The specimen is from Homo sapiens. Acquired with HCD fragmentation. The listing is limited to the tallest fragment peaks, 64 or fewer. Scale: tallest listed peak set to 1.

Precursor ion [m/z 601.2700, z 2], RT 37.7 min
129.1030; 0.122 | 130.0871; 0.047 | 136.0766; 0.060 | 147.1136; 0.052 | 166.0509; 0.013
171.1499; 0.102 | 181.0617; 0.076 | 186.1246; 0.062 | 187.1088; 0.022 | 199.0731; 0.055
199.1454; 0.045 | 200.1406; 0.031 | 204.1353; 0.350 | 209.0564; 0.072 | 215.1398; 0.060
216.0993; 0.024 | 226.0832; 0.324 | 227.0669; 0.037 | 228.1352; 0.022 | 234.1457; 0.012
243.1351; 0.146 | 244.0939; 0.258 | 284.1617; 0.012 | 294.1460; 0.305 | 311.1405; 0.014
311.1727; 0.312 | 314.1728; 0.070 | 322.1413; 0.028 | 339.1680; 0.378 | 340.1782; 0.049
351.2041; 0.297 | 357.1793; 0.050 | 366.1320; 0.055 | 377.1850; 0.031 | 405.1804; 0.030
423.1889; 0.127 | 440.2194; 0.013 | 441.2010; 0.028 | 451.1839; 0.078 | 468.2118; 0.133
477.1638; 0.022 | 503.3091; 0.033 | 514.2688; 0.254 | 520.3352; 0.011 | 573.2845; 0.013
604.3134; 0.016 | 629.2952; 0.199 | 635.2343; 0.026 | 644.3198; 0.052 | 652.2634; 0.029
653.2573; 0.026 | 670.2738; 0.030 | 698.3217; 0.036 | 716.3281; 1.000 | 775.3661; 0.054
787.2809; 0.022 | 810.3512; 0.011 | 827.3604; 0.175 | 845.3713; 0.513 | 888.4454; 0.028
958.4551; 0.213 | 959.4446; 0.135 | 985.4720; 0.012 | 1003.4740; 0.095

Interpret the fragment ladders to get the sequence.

Neutral precursor mass: 1200.525 Da, from m/z 601.2700 at charge 2+.

y series, C-terminal residue first, counted from water plus a proton (19.018):
y1 147.1136: +128.0958 = K
y2 204.1353: +57.0217 = G
y3 351.2041: +147.0688 = F
y4 514.2688: +163.0647 = Y
y5 629.2952: +115.0264 = D
y6 716.3281: +87.0329 = S
y7 845.3713: +129.0432 = E
y8 958.4551: +113.0838 = L/I
Subtract the last y ion from the whole peptide (MH+): 243.08 = a gap that fits D + Q, or E + N (order open)

The b ions, taken from the N-terminus, build up from a proton (1.007):
b2 244.0939: +243.0866 = a gap that fits D + Q, or E + N, or G + W (order open)
b3 357.1793: +113.0854 = L/I

Reading, N- to C-terminus: [gap 243.0866]LESDYFGK (unresolved stretches are given as masses). I and L are not distinguished.

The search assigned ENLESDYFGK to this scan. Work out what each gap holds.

243.0866: EN, 243.086 by calculation
The peptide's calculated mass is 1200.530 Da.

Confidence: fairly high, 90%
Annotation:
129.1030: y1-H2O+
130.0871: y1-NH3+
136.0766: imm Y
147.1136: y1+
186.1246: y2-H2O+
187.1088: y2-NH3+
200.1406: internal-NL-CO
204.1353: y2+
215.1398: internal-LE-CO
216.0993: a2+
226.0832: b2-H2O+
227.0669: b2-NH3+
228.1352: internal-NL
243.1351: internal-LE
244.0939: b2+
311.1405: internal-YF
339.1680: b3-H2O+
351.2041: y3+
357.1793: b3+
366.1320: internal-SDY
423.1889: y7++
468.2118: b4-H2O+
514.2688: y4+
629.2952: y5+
670.2738: b6-H2O+
698.3217: y6-H2O+
716.3281: y6+
827.3604: y7-H2O+
845.3713: y7+
958.4551: y8+